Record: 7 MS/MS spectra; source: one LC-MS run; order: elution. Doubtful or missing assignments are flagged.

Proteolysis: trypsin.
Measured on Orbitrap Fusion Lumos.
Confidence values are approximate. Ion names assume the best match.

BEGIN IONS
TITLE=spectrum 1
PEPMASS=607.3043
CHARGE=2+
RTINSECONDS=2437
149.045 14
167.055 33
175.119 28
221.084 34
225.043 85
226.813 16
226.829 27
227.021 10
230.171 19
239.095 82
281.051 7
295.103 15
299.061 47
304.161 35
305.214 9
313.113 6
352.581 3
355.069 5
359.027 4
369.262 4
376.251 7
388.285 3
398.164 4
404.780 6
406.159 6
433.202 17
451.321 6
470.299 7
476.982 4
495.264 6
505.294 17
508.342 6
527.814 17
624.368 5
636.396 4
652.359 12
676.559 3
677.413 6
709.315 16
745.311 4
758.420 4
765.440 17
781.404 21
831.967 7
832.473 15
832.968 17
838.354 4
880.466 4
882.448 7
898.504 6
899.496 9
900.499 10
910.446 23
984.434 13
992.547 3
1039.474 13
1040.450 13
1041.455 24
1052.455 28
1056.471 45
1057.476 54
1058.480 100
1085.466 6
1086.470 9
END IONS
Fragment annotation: 175.119: y1 +R, 304.161: y2 +E, 433.202: y3 +E, 709.315: y5 +FE, 838.354: y6 +Q[+0.9840], 376.251: b1 +[+304.2071]-A, 505.294: b2 +Q[+0.9840], 652.359: b3 +F, 781.404: b4 +E, 910.446: b5 +E, 624.368: a3, 882.448: a5, 305.214: cleaved tag
ID: [+304.2071]-AQ[+0.9840]FEEER
How sure: almost certain

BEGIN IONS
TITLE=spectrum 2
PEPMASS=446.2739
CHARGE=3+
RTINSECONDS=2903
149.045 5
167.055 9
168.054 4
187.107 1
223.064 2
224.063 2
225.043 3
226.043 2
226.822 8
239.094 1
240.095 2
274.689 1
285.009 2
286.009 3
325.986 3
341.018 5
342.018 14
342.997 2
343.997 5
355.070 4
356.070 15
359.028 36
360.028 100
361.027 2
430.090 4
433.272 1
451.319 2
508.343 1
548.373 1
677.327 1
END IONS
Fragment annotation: none
ID: no reliable match

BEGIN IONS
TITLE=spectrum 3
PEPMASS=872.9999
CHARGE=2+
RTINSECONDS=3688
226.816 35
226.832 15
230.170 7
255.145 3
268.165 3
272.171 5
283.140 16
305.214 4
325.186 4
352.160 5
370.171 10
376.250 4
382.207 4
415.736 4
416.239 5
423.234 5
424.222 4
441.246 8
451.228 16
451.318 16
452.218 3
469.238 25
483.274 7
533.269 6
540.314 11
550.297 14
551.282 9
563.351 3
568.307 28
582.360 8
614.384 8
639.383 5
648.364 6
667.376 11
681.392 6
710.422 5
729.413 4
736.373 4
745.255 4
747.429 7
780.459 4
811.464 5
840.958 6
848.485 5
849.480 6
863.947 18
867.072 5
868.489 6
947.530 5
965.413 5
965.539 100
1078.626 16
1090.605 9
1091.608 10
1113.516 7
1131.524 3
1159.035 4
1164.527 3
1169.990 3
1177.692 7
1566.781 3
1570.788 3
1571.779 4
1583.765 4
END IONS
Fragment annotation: 451.318: y1 +K[+304.2071], 582.360: y2 +M, 710.422: y3 +Q, 811.464: y4 +T, 868.489: y5 +G, 965.539: y6 +P, 1078.626: y7 +I, 1177.692: y8 +V, 268.165: b3 +VPA, 382.207: b4 +N, 469.238: b5 +S, 568.307: b6 +V, 667.376: b7 +V, 780.459: b8 +I, 947.530: y6-H2O, 451.228: b5-H2O, 452.218: b5-NH3, 550.297: b6-H2O, 551.282: b6-NH3, 441.246: a5, 540.314: a6, 639.383: a7, 283.140: internal PAN, 370.171: internal PANS, 305.214: cleaved tag
ID: VPANSVVIPGTQMK[+304.2071]
How sure: almost certain

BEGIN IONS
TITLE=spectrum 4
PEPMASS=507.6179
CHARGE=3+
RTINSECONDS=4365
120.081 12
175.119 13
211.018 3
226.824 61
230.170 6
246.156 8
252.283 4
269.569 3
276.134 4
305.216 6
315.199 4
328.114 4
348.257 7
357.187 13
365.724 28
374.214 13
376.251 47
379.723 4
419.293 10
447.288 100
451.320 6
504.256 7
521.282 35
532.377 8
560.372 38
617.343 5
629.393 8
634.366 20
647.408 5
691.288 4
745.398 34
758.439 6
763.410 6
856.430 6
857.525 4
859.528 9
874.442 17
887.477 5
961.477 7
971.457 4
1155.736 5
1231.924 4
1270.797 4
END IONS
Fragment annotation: 175.119: y1 +R, 246.156: y2 +A, 374.214: y3 +Q, 521.282: y4 +F, 634.366: y5 +L, 763.410: y6 +E, 874.442: y7 +E[-18.0106], 961.477: y8 +S, 376.251: b1 +[+304.2071]-A, 447.288: b2 +A, 560.372: b3 +L, 647.408: b4 +S, 758.439: b5 +E[-18.0106], 887.477: b6 +E, 357.187: y3-NH3, 504.256: y4-NH3, 617.343: y5-NH3, 745.398: y6-H2O, 856.430: y7-H2O, 629.393: b4-H2O, 348.257: a1, 419.293: a2, 532.377: a3, 276.134: internal FQ, 328.114: internal SE[-18.0106]E, 120.081: F immonium, 305.216: cleaved tag
ID: [+304.2071]-AALSE[-18.0106]ELFQAR
How sure: highly likely

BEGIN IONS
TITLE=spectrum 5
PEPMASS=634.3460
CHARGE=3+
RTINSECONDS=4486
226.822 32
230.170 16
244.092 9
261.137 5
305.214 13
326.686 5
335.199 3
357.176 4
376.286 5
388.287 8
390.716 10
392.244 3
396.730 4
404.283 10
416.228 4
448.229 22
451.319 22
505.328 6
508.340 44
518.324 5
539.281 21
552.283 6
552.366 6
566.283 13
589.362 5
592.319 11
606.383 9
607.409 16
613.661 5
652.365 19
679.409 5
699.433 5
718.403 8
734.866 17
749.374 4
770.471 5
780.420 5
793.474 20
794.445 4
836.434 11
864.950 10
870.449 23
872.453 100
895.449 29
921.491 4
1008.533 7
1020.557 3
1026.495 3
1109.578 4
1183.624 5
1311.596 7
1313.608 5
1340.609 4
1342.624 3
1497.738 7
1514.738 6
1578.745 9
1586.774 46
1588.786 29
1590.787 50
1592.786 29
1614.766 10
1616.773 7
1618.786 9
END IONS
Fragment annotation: 451.319: y1 +K[+304.2071], 552.366: y2 +T, 699.433: y3 +F, 770.471: y4 +A, 921.491: y5 +E[+21.9819], 1020.557: y6 +V, 1183.624: y7 +Y, 592.319: y7 2+, 1497.738: y10 +NAE, 749.374: y10 2+, 404.283: b1 +[+304.2071]-V, 518.324: b2 +N, 589.362: b3 +A, 718.403: b4 +E, 376.286: a1, 305.214: cleaved tag
ID: [+304.2071]-VNAEYVEAFTK[+304.2071] and a sodium ion in place of a proton (+21.982 Da), position not fixed by the fragments
How sure: about even

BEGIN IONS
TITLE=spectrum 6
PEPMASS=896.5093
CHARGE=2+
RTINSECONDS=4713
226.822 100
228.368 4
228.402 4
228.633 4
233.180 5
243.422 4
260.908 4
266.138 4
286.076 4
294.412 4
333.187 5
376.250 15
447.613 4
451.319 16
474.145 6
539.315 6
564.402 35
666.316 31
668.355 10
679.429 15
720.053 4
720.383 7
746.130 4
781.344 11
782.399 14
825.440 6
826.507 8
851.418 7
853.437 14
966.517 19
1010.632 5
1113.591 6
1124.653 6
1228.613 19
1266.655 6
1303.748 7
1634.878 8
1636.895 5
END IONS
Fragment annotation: 451.319: y1 +K[+304.2071], 564.402: y2 +L, 679.429: y3 +N[+0.9840], 1124.653: y7, 376.250: b1 +[+304.2071]-A, 539.315: b2 +Y, 668.355: b3 +E, 782.399: b4 +N, 853.437: b5 +A, 966.517: b6 +L, 1113.591: b7 +F, 1228.613: b8 +N[+0.9840], 825.440: a5
ID: [+304.2071]-AYENALFN[+0.9840]LK[+304.2071]
How sure: almost certain

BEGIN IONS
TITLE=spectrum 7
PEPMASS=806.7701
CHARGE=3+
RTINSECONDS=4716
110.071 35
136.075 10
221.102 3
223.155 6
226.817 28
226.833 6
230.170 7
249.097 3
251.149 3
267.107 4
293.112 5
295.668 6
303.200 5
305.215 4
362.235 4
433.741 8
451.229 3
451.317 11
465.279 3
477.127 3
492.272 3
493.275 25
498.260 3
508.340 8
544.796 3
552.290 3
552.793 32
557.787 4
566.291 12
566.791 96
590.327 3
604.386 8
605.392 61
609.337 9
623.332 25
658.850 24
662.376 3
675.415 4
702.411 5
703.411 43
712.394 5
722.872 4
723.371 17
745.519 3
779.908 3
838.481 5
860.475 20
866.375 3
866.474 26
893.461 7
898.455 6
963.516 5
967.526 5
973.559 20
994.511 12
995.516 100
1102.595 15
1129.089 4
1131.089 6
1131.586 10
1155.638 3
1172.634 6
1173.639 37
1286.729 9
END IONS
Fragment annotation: 451.317: y1 +K[+304.2071], 508.340: y2 +G, 605.392: y3 +P, 303.200: y3 2+, 860.475: y6 +N[-17.0265]GT, 973.559: y7 +L, 1102.595: y8 +E, 1173.639: y9 +A, 1286.729: y10 +I, 712.394: y11 2+ +H, 963.516: y15 2+, 362.235: b1 +[+304.2071]-G, 493.275: b2 +M, 590.327: b3 +P, 703.411: b4 +L, 866.474: b5 +Y, 995.516: b6 +E, 566.791: b7 2+ +H, 623.332: b8 2+ +I, 658.850: b9 2+ +A, 723.371: b10 2+ +E, 779.908: b11 2+ +L, 1155.638: y9-H2O, 557.787: b7-H2O 2+, 898.455: b14-H2O 2+, 465.279: a2, 675.415: a4, 838.481: a5, 967.526: a6, 223.155: internal HI-CO, 249.097: internal EH-H2O, 251.149: internal HI, 267.107: internal EH, 293.112: internal YE, 451.229: internal EHIA, 110.071: H immonium, 136.075: Y immonium, 305.215: cleaved tag
ID: [+304.2071]-GMPLYEHIAELN[-17.0265]GTPGK[+304.2071]
How sure: more likely than not